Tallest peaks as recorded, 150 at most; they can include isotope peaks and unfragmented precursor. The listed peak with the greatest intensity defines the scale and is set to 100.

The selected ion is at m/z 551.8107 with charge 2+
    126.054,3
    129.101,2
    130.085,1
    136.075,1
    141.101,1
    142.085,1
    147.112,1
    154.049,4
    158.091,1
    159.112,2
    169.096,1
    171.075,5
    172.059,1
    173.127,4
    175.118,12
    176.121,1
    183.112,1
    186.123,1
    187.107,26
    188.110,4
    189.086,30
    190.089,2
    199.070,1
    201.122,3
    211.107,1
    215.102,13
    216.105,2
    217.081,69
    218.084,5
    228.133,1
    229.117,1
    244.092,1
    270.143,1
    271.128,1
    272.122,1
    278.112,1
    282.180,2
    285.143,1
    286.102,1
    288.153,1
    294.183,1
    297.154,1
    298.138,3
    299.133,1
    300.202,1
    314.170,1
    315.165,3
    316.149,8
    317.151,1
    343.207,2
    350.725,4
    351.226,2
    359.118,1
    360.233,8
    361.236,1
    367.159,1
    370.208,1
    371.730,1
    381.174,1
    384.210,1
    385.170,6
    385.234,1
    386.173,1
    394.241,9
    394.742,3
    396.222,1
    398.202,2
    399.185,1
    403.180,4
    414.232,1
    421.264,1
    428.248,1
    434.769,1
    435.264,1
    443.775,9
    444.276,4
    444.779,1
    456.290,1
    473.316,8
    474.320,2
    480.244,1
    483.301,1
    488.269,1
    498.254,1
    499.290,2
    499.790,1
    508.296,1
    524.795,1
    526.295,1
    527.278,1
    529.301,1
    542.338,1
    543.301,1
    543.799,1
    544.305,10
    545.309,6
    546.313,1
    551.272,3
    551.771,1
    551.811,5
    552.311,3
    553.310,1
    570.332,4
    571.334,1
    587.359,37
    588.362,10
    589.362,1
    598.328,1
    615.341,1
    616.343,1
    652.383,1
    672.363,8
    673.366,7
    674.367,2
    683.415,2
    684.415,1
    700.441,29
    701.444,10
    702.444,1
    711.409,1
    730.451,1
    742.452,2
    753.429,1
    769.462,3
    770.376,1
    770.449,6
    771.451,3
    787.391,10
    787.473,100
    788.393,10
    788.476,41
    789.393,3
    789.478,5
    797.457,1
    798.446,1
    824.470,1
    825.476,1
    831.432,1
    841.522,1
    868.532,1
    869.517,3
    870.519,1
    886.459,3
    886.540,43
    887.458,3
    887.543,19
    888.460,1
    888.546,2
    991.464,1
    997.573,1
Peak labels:
y1 175.12
y2 360.23
y3 473.32
y4 587.36
y4²⁺ 294.18
y5 700.44
y5²⁺ 350.73
y6 787.47
y6²⁺ 394.24
y7 886.54
y7²⁺ 443.78
y8²⁺ 508.30
b2 217.08
b3 316.15
b4 403.18
y1-NH3 158.09
y2-NH3 343.21
y3-NH3 456.29
y4-NH3 570.33
y5-NH3 683.42
y6-H2O 769.46
y6-NH3 770.45
y6-H2O²⁺ 385.23
y7-H2O 868.53
y7-NH3 869.52
y7-H2O²⁺ 434.77
y7-NH3²⁺ 435.26
y8-H2O 997.57
y8-H2O²⁺ 499.29
b2-H2O 199.07
b3-H2O 298.14
b4-H2O 385.17
b5-H2O 498.25
a2 189.09
a3 288.15
prec-NH3²⁺ 543.30
prec²⁺ 551.81
VS-CO internal 159.11
VS-H2O internal 169.10
SL-CO internal 173.13
SL-H2O internal 183.11
VS internal 187.11
SL internal 201.12
EV-H2O internal 211.11
LN internal 228.13
EV internal 229.12
SLN-H2O internal 297.15
SLN internal 315.17
VSLN internal 414.23
SLNI internal 428.25
y1 13C 176.12
VS internal 13C 188.11
a2 13C 190.09
b2 13C 218.08
b3 13C 317.15
y5²⁺ 13C 351.23
y2 13C 361.24
b4-H2O 13C 386.17
y6²⁺ 13C 394.74
y7²⁺ 13C 444.28
y7²⁺ 13C2 444.78
y3 13C 474.32
y8-H2O²⁺ 13C 499.79
prec-NH3²⁺ 13C 543.80
prec²⁺ 13C 552.31
y4-NH3 13C 571.33
y4 13C 588.36
y4 13C2 589.36
y5-NH3 13C 684.42
y5 13C 701.44
y5 13C2 702.44
y6-NH3 13C 771.45
y6 13C 788.48
y6 13C2 789.48
y7-NH3 13C 870.52
y7 13C 887.54
y7 13C2 888.55
Hits:
  SEVSLNIK[Carbamidomethyl]R [90%]
Mods: carbamidomethylation on K8 | Elemental formula: C46H83N15O16 | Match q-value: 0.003 | From protein: Small ribosomal subunit protein uS13 (rpsM, A5FN18) | Residues: 71-79

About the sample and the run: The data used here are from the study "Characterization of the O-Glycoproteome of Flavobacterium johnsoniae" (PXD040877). The sample material stems from Flavobacterium johnsoniae UW101. Recorded for this sample: strain: UW101; material: soluble fraction; extract: SDS-PAGE gel bands, trypsin digest. Protease used: trypsin. The measurements were made on Orbitrap Fusion Lumos.